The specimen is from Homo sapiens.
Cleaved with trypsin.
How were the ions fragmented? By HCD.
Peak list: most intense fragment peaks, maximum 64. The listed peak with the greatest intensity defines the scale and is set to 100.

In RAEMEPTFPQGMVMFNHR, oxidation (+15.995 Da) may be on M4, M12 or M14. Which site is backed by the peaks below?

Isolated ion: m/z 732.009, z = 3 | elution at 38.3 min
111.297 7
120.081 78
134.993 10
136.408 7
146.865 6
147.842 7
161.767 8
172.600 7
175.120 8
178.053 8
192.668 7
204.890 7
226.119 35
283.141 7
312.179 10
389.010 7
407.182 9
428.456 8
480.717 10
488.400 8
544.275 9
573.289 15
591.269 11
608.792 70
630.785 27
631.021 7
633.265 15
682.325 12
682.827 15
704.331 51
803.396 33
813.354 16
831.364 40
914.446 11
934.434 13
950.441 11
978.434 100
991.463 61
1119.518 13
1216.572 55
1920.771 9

The modification resides on M4; written in full, RAEM[Oxidation]EPTFPQGMVMFNHR. Fits M4, not M12: y(10)^2 at 608.792, b(8) at 978.434 and y(8) at 991.463. For y(10)^2 at 608.792, b(8) at 978.434 and y(8) at 991.463, M4 gives a match and placement on M14 gives none.

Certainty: 0.99
Identified fragments: 175.120 y(1); 312.179 y(2); 573.289 y(4); 704.331 y(5); 803.396 y(6); 934.434 y(7); 991.463 y(8); 1119.518 y(9); 1216.572 y(10); 608.792 y(10)^2; 682.325 y(11)^2; 633.265 b(5); 831.364 b(7); 978.434 b(8); 630.785 b(11)^2; 813.354 b(7)-H2O; 407.182 b(7)-H2O^2; 480.717 b(8)-H2O^2; 950.441 a(8); 226.119 internal PQ; 283.141 internal PQG; 120.081 immonium F; 682.827 y(11)^2 isotope